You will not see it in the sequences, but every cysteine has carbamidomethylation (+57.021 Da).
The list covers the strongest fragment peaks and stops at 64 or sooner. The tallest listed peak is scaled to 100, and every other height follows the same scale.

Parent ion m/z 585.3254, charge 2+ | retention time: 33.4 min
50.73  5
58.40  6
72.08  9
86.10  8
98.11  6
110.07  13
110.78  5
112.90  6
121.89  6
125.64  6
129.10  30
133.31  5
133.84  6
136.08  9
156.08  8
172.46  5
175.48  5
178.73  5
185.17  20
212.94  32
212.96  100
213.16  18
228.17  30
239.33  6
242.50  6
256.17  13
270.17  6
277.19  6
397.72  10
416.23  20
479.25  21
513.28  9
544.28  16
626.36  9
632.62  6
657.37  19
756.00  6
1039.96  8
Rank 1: VIYHIQPSGR
Probability: 99%
Formula: C53H84N16O14
Precursor error: +0.8 ppm
Bonds covered: 5 of 9
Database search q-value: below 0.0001
Source protein: S-adenosylmethionine synthase (CNAG_00418, J9VGS7)
Location: 242-251
Neutral mass: 1168.636 Da
Residues the ladder does not order: V1-I2, P7-R10
Fragment matches: y8^2+ at 479.25; y4 at 416.23; a2 at 185.17; y6 at 657.37; b2 at 213.16; y5 at 544.28; immonium H at 110.07; y7^2+ at 397.72; immonium Y at 136.08; b4 at 513.28; immonium V at 72.08; b5 at 626.36; immonium L/I at 86.10

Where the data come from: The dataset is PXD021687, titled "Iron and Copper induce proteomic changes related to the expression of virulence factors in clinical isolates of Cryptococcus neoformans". Sample species: Cryptococcus neoformans VNI. Experimental condition: strain: clinical isolate 2807 (VNI); material: cytoplasmic protein extract of yeast cells; medium: minimal medium. Cleavage enzyme: trypsin. Measurements were performed with Q Exactive HF as the instrument.